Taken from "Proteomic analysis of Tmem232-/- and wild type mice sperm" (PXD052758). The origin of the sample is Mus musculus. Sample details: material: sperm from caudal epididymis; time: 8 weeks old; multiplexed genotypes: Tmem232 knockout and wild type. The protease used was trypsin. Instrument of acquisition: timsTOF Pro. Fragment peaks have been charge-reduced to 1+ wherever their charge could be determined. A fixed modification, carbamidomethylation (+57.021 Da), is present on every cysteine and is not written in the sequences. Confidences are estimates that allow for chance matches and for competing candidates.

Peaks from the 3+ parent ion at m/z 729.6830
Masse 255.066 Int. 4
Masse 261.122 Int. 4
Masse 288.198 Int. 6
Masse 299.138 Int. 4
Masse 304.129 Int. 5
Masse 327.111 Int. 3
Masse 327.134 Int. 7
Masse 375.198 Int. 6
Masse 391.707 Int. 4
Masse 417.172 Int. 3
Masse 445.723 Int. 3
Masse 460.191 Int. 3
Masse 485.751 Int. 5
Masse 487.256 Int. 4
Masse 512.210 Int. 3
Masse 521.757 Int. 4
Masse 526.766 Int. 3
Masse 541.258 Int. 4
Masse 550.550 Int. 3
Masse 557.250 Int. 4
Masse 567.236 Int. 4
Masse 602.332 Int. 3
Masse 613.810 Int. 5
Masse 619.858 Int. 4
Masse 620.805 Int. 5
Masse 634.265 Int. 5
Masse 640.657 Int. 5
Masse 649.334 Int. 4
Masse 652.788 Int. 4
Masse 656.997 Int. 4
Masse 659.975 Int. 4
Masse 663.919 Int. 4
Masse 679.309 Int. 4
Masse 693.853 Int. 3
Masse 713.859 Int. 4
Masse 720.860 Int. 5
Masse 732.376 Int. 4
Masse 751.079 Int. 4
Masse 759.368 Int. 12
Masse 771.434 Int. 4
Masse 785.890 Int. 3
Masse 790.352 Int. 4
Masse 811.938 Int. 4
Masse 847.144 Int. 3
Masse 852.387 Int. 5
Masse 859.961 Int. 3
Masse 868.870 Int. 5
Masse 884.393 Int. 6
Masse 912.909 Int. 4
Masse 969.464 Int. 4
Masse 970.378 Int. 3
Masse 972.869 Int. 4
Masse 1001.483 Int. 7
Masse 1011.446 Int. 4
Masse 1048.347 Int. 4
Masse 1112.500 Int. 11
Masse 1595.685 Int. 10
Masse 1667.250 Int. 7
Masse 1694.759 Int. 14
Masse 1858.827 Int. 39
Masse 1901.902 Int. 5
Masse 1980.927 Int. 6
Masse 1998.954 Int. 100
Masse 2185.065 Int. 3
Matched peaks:
| m/z | ion |
|---|---|
| 375.198 | y3 |
| 852.387 | y7 |
| 1112.500 | y9 |
| 620.805 | y10^2 |
| 713.859 | y12^2 |
| 1901.902 | y17 |
| 1998.954 | y18 |
| 541.258 | b6 |
| 1980.927 | y18-H2O |
Call: STPPSAYGSVKPYTNFDAER
Assignment confidence: 0.75